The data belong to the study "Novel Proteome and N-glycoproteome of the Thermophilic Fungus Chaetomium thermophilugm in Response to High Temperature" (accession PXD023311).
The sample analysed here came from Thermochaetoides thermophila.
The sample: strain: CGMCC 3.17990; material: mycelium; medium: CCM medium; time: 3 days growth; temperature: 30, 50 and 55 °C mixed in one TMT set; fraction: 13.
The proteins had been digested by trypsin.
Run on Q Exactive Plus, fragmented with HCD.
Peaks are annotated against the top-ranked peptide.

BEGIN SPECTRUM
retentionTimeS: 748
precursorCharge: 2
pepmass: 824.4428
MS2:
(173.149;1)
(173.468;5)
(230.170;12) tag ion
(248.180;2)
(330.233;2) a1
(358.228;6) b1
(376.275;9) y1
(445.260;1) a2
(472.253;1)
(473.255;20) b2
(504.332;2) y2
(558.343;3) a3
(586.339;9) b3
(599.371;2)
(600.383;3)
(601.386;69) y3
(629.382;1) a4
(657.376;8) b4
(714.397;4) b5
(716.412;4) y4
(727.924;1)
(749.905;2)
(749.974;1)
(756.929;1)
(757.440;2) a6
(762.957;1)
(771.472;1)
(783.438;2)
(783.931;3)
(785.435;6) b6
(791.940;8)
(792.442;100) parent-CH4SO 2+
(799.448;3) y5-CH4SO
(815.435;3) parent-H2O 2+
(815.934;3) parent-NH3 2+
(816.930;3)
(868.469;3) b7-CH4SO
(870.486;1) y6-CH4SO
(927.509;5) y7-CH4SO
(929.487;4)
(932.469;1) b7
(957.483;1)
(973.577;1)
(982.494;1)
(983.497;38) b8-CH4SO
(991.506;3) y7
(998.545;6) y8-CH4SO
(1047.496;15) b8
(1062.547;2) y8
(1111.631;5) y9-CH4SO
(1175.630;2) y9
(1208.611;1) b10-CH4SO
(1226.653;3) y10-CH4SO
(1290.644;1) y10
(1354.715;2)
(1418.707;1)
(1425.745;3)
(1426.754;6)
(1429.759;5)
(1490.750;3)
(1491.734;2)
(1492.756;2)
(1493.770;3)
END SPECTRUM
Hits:
  [+229.1629]-QDIAGAM[+15.9949]DPQK[+229.1629] (99%)
Elemental formula: C64[13C]8H120N16[15N]2O23S | Calculated mass: 1646.8704 Da | Explained intensity: 83% | Bonds covered: 10 of 10 | Protein: Putative ADP-ribosylation factor (CTHT_0041850, G0SAD1) | Neutral mass: 1646.871 Da | Order taken from the database: none